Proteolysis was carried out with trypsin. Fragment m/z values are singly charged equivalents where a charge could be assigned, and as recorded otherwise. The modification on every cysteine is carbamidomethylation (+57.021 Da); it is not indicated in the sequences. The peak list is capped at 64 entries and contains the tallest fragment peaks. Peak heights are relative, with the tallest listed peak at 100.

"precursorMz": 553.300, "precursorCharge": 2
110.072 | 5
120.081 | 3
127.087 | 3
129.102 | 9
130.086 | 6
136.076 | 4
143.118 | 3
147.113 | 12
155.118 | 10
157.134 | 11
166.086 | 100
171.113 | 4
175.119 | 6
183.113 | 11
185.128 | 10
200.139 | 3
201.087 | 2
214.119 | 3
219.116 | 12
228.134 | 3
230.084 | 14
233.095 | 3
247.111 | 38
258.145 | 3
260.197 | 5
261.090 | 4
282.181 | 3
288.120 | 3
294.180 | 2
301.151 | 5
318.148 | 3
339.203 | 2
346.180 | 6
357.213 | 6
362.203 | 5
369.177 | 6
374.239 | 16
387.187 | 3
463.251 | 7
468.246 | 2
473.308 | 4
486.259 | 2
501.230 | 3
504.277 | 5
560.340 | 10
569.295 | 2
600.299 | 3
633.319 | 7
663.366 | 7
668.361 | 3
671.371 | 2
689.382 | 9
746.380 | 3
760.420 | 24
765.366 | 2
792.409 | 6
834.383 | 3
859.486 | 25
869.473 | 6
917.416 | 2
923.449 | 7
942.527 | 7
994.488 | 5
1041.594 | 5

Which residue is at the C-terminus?
K (lysine).

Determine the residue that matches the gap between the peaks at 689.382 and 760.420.
gap=71.038; residue=alanine (A); residue mass=71.037

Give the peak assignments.
y1: 147.113
y2: 260.197
y3: 374.239
y4: 473.308
y5: 560.340
y6: 689.382
y7: 760.420
y8: 859.486
b2: 247.111
b3: 346.180
y1-H2O: 129.102
y1-NH3: 130.086
y3-NH3: 357.213
y6-H2O: 671.371
y9-CH4SO: 942.527
b2-CH4SO: 183.113
b3-CH4SO: 282.181
b6-CH4SO: 569.295
b7-CH4SO: 668.361
a2: 219.116
AES internal: 288.120
SVN internal: 301.151
M(ox)VA internal: 318.148
VAES internal: 387.187

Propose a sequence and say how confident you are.
- VM(ox)VAESVNIK [0.99]

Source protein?
Succinate-CoA ligase subunit beta (SFRICE_004928, A0A2H1VJW1, Spodoptera frugiperda), residues 146 to 155 (shared; other genes: 2).

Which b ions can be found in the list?
b2 and b3.

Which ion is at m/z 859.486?
The peak at m/z 859.486 is the ion y8, which here means the last 8 residues (VAESVNIK), charge 1+.